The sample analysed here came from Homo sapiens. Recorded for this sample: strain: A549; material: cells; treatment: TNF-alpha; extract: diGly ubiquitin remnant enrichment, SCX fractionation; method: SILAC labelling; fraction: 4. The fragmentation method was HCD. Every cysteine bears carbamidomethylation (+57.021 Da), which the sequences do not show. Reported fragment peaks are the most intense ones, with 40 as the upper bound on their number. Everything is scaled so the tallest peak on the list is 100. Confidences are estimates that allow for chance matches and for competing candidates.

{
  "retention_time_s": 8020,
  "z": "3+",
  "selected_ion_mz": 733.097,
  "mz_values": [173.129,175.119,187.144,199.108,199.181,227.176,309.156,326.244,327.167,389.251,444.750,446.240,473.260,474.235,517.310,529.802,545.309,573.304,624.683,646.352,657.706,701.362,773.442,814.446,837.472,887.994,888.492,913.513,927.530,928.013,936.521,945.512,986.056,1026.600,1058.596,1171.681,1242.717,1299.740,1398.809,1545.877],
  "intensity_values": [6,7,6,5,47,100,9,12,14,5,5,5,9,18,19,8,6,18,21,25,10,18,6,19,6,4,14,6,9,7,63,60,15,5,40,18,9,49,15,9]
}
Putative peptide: LLVPTQFVGAIIGKEGATIRN (0.99)
Chemical formula: C100H169N27O28
Theoretical neutral mass: 2196.2630 Da
Bond coverage: 12 of 20
Protein: Insulin-like growth factor 2 mRNA-binding protein 3 (IGF2BP3, O00425)
Position in protein: 200-220
Protein's organism: Homo sapiens
Neutral mass: 2196.269 Da
Residues the ladder does not order: K14-N21
Assignments: int PT at 199.108; a(2) at 199.181; b(2) at 227.176; int PTQ-H2O at 309.156; b(3) at 326.244; int PTQ at 327.167; y(8) 2+ at 444.750; y(9) 2+ at 473.260; int PTQF at 474.235; y(10) 2+ at 529.802; int PTQFV at 573.304; y(18) 3+ at 624.683; y(19) 3+ at 657.706; y(15) 2+ at 773.442; y(16) 2+ at 837.472; y(17) 2+ at 887.994; y(8) at 888.492; y(18)-NH3 2+ at 928.013; y(18) 2+ at 936.521; y(9) at 945.512; y(19) 2+ at 986.056; b(10) at 1026.600; y(10) at 1058.596; y(11) at 1171.681; y(12) at 1242.717; y(13) at 1299.740; y(14) at 1398.809; y(15) at 1545.877